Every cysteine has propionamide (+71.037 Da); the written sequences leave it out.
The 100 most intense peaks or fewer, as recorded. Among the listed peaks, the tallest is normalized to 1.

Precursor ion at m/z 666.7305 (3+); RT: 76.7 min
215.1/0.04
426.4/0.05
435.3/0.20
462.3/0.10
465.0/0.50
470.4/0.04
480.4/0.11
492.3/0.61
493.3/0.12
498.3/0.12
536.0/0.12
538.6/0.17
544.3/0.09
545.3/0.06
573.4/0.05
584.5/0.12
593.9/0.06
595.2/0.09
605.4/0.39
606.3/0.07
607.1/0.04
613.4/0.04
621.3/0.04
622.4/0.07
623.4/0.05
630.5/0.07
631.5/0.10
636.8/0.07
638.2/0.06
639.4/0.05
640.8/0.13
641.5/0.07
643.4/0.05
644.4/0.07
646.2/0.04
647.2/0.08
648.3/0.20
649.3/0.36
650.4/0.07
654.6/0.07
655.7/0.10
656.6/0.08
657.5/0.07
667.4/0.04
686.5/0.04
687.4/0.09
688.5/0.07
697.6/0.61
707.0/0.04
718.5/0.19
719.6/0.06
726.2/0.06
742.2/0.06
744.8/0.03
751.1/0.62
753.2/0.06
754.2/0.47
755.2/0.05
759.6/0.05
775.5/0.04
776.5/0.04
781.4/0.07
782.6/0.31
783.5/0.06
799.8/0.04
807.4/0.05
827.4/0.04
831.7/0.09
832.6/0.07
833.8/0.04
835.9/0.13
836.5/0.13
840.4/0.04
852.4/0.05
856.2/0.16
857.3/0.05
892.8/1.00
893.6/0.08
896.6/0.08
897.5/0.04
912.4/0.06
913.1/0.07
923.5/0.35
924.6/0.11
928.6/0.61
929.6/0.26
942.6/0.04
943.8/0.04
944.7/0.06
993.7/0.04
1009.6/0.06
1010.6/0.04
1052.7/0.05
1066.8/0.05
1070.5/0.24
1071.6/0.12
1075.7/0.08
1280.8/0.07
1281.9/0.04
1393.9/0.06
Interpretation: TILGLPGEAAFPLLIGFLR
Probability correct: 0.99
Formula: C97H156N22O23 | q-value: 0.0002 | Stretches of unproven order: T1-I2, P6-A9, L18-R19
Fragment assignments:
ion	m/z
b2	215.1
y3	435.3
b10(2+)	462.3
y8(2+)	465.0
a5	470.4
b5-18	480.4
y4	492.3
y4 13C	493.3
b5	498.3
b11(2+)	536.0
y9(2+)	538.6
b12(2+)	584.5
y5	605.4
y5 13C	606.3
b13(2+)	640.8
b14(2+)	697.6
y6	718.5
y6 13C	719.6
y14(2+)	751.1
b15(2+)	754.2
b16(2+)	782.6
y15(2+)	807.4
y7	831.7
y16(2+)	835.9
b9	852.4
b17(2+)	856.2
y17(2+)	892.8
b10	923.5
b10 13C	924.6
y8	928.6
y8 13C	929.6
b11	1070.5
b11 13C	1071.6
y9	1075.7
b13	1280.8
b13 13C	1281.9
b14	1393.9

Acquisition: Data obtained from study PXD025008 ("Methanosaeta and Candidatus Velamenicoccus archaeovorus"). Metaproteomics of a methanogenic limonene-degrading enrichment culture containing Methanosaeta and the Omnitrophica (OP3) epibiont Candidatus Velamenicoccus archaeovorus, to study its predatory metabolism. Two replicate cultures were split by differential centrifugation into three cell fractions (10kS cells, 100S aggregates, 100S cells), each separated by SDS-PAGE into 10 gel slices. Experimental condition: run type: fraction series; organism: Methanosaeta and Candidatus Velamenicoccus archaeovorus (enrichment culture); material: cells; medium: methanogenic medium with limonene as carbon source; extract: 10 000 S pellet (10kS cells); fraction: gel slice 04. Proteins were subjected to digestion with trypsin. The fragmentation method was CID, and the measurements were made on LTQ Orbitrap Velos. Low-resolution MS/MS; allow 0.5 m/z on fragment masses.